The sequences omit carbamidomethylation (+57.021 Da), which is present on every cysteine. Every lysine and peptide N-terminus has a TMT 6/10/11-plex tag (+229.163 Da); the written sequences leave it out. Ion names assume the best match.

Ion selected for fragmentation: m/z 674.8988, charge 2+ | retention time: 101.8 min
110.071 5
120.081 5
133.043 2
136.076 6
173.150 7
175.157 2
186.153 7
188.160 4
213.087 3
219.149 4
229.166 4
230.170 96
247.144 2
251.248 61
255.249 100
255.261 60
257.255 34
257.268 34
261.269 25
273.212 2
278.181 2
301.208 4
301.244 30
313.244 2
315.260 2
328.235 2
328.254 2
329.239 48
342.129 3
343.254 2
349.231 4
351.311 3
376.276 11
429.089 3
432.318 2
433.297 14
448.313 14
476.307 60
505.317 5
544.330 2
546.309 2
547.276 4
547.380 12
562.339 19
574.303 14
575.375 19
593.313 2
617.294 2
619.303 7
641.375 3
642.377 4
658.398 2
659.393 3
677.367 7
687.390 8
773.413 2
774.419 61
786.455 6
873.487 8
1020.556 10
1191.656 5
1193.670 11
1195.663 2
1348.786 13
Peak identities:
mz,ion
376.276,y1+ +K
433.297,y2+ +G
562.339,y3+ +E
677.367,y4+ +D
774.419,y5+ +P
873.487,y6+ +V
1020.556,y7+ +F
329.239,b1+ +V
476.307,b2+ +F
575.375,b3+ +V
544.330,y3-H2O+
301.244,a1+
448.313,a2+
547.380,a3+
1348.786,precursor+
342.129,int. PDE
120.081,imm F
230.170,tag ion
Interpretation: VFVPDEGK, probability 99%
Mods: only the fixed ones | Theoretical neutral mass: 1347.7804 Da | Precursor mass error: +2.0 ppm | Backbone bonds with an ion: 7 of 7 | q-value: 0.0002 | Protein's organism: Cyprinodon variegatus | Order taken from the database: none

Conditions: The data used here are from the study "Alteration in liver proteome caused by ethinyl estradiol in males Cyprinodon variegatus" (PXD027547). Sampled organism(s): Cyprinodon variegatus. Experimental condition: run type: fraction series; material: liver; sex: male; TMT mix: 5 ethinyl estradiol 100 ng/L pools and 5 solvent control (DMSO) pools; time: 7 days exposure. Protein cleavage by trypsin. Analysis was carried out on LTQ Orbitrap Elite.